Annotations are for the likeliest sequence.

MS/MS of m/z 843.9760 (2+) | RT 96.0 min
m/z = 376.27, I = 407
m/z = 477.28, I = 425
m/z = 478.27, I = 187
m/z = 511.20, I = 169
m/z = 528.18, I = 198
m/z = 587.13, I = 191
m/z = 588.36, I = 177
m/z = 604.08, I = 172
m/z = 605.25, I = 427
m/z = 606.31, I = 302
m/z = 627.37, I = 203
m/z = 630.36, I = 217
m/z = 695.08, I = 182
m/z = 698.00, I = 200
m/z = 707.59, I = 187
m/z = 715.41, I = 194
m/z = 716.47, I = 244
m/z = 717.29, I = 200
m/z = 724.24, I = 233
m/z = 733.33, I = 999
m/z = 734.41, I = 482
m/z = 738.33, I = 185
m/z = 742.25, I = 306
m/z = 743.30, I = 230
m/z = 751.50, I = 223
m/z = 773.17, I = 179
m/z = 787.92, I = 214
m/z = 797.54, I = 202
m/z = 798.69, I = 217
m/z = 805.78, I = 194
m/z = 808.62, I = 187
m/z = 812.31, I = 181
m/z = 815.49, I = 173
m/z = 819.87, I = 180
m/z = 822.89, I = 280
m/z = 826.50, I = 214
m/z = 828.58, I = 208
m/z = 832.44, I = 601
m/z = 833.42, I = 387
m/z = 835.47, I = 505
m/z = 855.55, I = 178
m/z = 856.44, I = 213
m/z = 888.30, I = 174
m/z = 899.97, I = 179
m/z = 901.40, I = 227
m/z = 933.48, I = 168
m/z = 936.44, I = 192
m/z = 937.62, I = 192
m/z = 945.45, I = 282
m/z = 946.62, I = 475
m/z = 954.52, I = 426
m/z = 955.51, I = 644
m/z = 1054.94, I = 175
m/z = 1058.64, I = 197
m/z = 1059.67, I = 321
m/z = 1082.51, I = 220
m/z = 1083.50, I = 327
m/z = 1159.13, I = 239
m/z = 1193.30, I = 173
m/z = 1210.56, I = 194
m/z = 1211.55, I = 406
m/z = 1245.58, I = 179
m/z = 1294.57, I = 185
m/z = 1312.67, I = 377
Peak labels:
y1	376.27
y2	477.28
y3	605.25
y4	733.33
y5	832.44
y6	945.45
y7	1058.64
b7	742.25
b9	954.52
b10	1082.51
b11	1210.56
b7-H2O	724.24
b9-H2O	936.44
b12-NH3	1294.57
y2 M+1	478.27
y4 M+1	734.41
y5 M+1	833.42
Hits:
- VLDDGELLVQQTK(tmt) (0.99)
Formula: C71[13C]4H128N17[15N]O25; Precursor mass error: -1.7 ppm; Share of listed intensity explained: 36%; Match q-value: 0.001; From protein: Vesicle-fusing ATPase (NSF, P46459); Protein positions: 517-529; Precursor neutral mass: 1685.937 Da; Order taken from the database: V1-E6

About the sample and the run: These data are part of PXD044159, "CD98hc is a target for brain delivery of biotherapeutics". The sample originates from Homo sapiens. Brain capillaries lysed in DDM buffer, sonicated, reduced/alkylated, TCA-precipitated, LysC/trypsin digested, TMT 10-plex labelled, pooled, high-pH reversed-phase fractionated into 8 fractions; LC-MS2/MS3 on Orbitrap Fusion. Proteolysis: trypsin. Data were collected with CID fragmentation on Orbitrap Fusion. The fragment scans are low resolution (about ±0.5 m/z).